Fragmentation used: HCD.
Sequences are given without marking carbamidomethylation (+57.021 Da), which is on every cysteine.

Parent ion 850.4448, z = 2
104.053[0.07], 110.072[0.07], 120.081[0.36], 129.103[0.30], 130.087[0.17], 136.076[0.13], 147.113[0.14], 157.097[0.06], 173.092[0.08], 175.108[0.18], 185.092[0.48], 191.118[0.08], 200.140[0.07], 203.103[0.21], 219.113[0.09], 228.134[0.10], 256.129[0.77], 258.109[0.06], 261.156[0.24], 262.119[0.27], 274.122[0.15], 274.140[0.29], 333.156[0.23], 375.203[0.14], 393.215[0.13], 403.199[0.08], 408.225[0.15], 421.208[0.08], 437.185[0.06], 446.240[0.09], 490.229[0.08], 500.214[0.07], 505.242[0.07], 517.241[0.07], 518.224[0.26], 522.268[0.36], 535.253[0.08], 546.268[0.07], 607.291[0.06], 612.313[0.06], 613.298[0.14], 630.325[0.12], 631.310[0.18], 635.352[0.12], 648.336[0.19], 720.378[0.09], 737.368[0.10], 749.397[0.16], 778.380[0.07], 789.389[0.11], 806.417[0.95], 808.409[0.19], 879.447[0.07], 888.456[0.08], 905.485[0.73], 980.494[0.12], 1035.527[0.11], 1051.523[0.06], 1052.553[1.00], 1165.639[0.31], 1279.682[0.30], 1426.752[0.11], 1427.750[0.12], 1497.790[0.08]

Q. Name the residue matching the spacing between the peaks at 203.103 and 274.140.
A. Between the peaks lies a gap of 71.037, matching alanine (A), for which the residue mass is 71.037.

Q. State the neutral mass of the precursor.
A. 1698.875 Da [(m/z − 1.00728) × 2].

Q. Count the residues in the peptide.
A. Residues: 15.

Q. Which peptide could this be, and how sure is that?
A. {"TTAFNLFVGNLNFNK": "99%"}

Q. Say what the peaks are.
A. 120.08 -> immonium F, 129.10 -> y1-H2O, 130.09 -> y1-NH3, 147.11 -> y1, 157.10 -> internal VG, 173.09 -> internal TA, 175.11 -> a2, 185.09 -> b2-H2O, 191.12 -> internal AF-CO, 200.14 -> internal NL-CO, 203.10 -> b2, 219.11 -> internal AF, 228.13 -> internal NL, 256.13 -> b3-H2O, 261.16 -> y2, 262.12 -> internal FN, 274.14 -> b3, 333.16 -> internal AFN, 375.20 -> internal FNL, 393.22 -> a4, 403.20 -> b4-H2O, 408.23 -> y3, 421.21 -> b4, 446.24 -> internal AFNL, 505.24 -> y4-NH3, 517.24 -> b5-H2O, 518.22 -> b5-NH3, 522.27 -> y4, 535.25 -> b5, 630.33 -> b6-H2O, 631.31 -> b6-NH3, 635.35 -> y5, 648.34 -> b6, 749.40 -> y6, 778.38 -> b7-NH3, 789.39 -> y7-NH3, 806.42 -> y7, 888.46 -> y8-NH3, 905.49 -> y8, 1035.53 -> y9-NH3, 1052.55 -> y9, 1165.64 -> y10, 1279.68 -> y11, 1426.75 -> y12, 1427.75 -> y12+i, 1497.79 -> y13

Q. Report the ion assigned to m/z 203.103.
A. m/z 203.103 = b2; the first 2 residues (TT), charge 1+.

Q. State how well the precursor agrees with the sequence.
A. Computed m/z 850.4438, giving +1.2 ppm error.

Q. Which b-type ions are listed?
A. b2, b3, b4, b5 and b6.